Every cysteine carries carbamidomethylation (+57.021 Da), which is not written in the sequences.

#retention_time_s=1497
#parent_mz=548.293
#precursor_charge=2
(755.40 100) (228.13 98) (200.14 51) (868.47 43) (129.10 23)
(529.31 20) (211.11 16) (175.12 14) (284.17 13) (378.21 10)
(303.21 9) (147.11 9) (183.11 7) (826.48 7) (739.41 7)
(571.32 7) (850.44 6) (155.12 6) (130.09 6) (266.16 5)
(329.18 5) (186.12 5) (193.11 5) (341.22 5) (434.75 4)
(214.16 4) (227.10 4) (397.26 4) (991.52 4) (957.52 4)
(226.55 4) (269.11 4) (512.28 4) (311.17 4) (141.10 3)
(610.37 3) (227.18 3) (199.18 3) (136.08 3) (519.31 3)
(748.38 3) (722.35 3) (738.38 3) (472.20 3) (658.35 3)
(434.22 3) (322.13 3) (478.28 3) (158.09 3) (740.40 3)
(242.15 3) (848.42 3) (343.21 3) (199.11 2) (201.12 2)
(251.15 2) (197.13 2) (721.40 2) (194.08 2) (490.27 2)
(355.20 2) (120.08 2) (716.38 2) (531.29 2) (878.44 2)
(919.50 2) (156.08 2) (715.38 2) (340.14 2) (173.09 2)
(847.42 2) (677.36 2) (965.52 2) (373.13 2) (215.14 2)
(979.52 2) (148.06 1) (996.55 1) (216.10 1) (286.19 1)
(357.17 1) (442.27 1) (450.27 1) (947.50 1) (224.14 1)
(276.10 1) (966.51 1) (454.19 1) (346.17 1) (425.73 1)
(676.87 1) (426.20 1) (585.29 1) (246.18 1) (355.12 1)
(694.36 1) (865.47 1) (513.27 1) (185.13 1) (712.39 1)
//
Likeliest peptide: NIEENVIHK
Confidence: very high, 98%
Modified residues: none
Chemical formula: C47H78N14O16
Matched intensity: 40%
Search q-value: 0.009
Order taken from the database: N1-I2, N5-V6
Matched peaks:
  129.10 y1-H2O
  130.09 y1-NH3
  147.11 y1
  200.14 a2
  211.11 b2-NH3
  228.13 b2
  266.16 y2-H2O
  284.17 y2
  329.18 a3
  355.12 EEN-H2O internal
  357.17 b3
  373.13 EEN internal
  397.26 y3
  425.73 y7-H2O^2
  472.20 EENV internal
  610.37 y5
  721.40 y6-H2O
  739.41 y6
  850.44 y7-H2O

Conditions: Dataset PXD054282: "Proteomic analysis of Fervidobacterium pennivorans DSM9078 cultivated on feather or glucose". Species of origin: Fervidobacterium pennivorans DSM 9078. Sample conditions: strain: DSM 9078; genome: CP003260. For digestion, trypsin was used. The mass spectrometer was Orbitrap Exploris 480.